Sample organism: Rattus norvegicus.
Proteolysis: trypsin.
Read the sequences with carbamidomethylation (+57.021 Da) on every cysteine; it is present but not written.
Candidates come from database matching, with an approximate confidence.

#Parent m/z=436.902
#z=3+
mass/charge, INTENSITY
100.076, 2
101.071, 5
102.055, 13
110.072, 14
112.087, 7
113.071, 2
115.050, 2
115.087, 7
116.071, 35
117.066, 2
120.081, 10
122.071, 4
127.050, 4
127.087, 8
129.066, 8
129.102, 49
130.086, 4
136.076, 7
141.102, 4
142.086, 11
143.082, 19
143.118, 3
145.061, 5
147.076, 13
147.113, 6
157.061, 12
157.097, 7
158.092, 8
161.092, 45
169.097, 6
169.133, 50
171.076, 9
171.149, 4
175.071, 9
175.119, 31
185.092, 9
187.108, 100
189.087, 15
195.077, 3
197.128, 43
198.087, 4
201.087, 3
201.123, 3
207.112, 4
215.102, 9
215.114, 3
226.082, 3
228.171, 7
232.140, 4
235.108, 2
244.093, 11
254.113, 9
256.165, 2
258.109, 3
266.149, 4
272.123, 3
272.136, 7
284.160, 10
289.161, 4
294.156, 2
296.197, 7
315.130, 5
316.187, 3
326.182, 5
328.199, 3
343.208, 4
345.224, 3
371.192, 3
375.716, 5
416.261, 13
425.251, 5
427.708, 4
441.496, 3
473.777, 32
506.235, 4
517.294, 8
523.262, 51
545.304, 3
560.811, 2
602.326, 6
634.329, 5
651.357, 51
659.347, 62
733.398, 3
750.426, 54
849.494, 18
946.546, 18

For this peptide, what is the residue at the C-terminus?
That is arginine (R).

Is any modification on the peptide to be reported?
No reportable modification.

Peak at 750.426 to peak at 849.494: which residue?
Gap 99.068: valine (V), residue mass 99.068.

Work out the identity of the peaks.
y1 +R = 175.119; y2 +N = 289.161; y4 +SF = 523.262; y5 +K = 651.357; y5++ = 326.182; y6 +V = 750.426; y6++ = 375.716; y7 +V = 849.494; y7++ = 425.251; y8 +P = 946.546; y8++ = 473.777; y9++ +S = 517.294; y10++ +S = 560.811; b2 +TS = 189.087; y1-NH3 = 158.092; y2-NH3 = 272.136; y4-NH3 = 506.235; y5-NH3 = 634.329; y6-NH3 = 733.398; b2-H2O = 171.076; b3-H2O = 258.109; a2 = 161.092; internal SSP-H2O = 254.113; internal SPV-H2O = 266.149; internal SSP = 272.123; internal SPV = 284.160; internal PVV = 296.197; internal SSPV = 371.192; R-NH3 immonium = 112.087; F immonium = 120.081

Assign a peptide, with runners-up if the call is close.
  TSSSPVVKSFNR [secure]

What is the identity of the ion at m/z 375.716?
Ion: y6++. m/z: 375.716. Corresponds to the last 6 residues (VKSFNR), charge 2+.